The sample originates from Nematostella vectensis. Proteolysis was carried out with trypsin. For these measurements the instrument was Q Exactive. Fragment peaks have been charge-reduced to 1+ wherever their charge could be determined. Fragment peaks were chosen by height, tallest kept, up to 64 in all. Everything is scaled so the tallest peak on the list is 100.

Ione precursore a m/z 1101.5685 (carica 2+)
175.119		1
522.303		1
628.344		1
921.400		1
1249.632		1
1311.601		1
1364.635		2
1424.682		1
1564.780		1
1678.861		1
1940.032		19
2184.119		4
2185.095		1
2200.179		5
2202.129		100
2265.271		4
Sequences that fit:
1. FDVGVRDIEQWASNLLPSR - 60%
2. anything else - 40%
Precursor neutral mass: 2201.122 Da
Explained peaks: 175.119: y1+, 1940.032: y17+, 2202.129: prec+